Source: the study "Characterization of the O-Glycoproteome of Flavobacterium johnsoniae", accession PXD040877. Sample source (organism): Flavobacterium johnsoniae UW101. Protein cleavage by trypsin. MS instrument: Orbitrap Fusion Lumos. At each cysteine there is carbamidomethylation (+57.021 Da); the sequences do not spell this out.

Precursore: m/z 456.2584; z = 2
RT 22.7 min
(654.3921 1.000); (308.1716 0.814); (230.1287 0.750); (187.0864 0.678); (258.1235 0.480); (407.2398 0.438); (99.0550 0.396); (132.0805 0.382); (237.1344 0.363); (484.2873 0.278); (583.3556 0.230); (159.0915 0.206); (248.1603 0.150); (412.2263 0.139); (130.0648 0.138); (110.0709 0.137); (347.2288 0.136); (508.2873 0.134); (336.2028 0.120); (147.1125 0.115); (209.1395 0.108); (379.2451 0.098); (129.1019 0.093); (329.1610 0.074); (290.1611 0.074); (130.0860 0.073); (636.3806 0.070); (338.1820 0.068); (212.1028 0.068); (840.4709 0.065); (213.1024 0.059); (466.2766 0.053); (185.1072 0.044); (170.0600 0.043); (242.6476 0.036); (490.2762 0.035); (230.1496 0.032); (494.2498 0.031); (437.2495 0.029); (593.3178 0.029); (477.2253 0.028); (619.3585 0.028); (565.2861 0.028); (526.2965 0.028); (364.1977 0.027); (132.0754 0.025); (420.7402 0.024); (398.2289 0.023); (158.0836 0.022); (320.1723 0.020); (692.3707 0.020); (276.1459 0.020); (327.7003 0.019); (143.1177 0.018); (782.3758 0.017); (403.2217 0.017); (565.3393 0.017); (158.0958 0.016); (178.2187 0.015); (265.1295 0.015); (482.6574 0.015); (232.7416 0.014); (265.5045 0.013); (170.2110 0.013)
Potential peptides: {"AWAVHVTK": 0.99}
Calculated monoisotopic mass: 910.5025 Da; Precursor mass error: -0.3 ppm; Matched intensity: 71%; Bonds covered: 7 of 7; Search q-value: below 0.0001; Protein match: Uncharacterized protein (Fjoh_0601, A5FMD1); Location: 1537-1544; Observed mass: 910.502 Da
Annotation:
110.0709: imm(H)
129.1019: y1-H2O
130.0860: y1-NH3
147.1125: y1
159.0915: imm(W)
209.1395: int. VH-CO
230.1287: a2
230.1496: y2-H2O
237.1344: int. VH
242.6476: y4++
248.1603: y2
258.1235: b2
308.1716: int. AVH
320.1723: int. HVT-H2O
327.7003: y6++
329.1610: b3
336.2028: int. VHV
338.1820: int. HVT
347.2288: y3
407.2398: int. AVHV
412.2263: y7-NH3++
420.7402: y7++
437.2495: int. VHVT
466.2766: y4-H2O
484.2873: y4
494.2498: int. WAVH
565.2861: b5
565.3393: y5-H2O
583.3556: y5
636.3806: y6-H2O
654.3921: y6
840.4709: y7